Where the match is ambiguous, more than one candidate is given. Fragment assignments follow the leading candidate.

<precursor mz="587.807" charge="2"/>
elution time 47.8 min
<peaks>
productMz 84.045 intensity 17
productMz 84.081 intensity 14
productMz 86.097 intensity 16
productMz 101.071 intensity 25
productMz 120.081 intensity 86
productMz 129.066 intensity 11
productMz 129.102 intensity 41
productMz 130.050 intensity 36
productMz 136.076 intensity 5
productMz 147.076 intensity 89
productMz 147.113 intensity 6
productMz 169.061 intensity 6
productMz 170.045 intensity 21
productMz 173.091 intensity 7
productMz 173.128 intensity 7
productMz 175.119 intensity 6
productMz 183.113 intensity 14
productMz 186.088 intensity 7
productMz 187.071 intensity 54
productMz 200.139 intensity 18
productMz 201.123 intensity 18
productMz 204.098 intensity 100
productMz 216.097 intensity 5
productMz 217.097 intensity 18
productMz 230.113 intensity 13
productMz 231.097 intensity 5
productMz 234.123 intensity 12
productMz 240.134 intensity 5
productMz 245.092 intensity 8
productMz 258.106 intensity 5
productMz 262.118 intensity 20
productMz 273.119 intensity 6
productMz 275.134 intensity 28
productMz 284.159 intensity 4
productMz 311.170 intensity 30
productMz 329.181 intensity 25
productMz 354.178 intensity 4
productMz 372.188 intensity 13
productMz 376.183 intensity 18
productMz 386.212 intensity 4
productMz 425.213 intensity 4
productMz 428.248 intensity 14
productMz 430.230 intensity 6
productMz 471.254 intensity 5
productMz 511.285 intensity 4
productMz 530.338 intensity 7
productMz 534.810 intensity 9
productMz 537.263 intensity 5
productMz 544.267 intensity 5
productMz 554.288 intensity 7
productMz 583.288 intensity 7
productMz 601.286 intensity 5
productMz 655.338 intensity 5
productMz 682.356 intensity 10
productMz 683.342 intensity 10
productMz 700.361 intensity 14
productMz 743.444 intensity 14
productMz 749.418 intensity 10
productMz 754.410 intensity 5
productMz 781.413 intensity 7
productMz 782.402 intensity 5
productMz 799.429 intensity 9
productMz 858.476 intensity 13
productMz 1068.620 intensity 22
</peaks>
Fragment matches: 147.08 -> y_1+ +Q | 204.10 -> y_2+ +G | 275.13 -> y_3+ +A | 376.18 -> y_4+ +T | 201.12 -> b_2+ +VT | 329.18 -> b_3+ +Q | 428.25 -> b_4+ +V | 700.36 -> b_7+ +TGN | 799.43 -> b_8+ +V | 129.07 -> y_1-H2O+ | 130.05 -> y_1-NH3+ | 186.09 -> y_2-H2O+ | 187.07 -> y_2-NH3+ | 258.11 -> y_3-NH3+ | 183.11 -> b_2-H2O+ | 311.17 -> b_3-H2O+ | 511.29 -> b_5-H2O+ | 682.36 -> b_7-H2O+ | 781.41 -> b_8-H2O+ | 782.40 -> b_8-NH3+ | 173.13 -> a_2+ | 173.09 -> int. TA | 230.11 -> int. TQ | 273.12 -> int. TGN | 372.19 -> int. VTGN | 430.23 -> int. TQVT | 84.05 -> Imm-Q-NH3 | 101.07 -> Imm-Q
Assignment: VTQVTGNVTAGQ [99%]
Elemental formula: C48H83N15O19 | Theoretical neutral mass: 1173.5990 Da | Share of listed intensity explained: 57% | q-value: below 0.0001 | From protein: Oxidoreductase associated to oxygen stress (BATR1942_02110, A0ABN3Z628)

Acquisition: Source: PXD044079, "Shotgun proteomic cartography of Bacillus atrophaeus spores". Sample organism: Bacillus atrophaeus ATCC 9372. The sample: strain: ATCC 9372; material: spores; extract: SDS-PAGE single band, trypsin digest. Enzyme: trypsin. Instrument used: Q Exactive HF.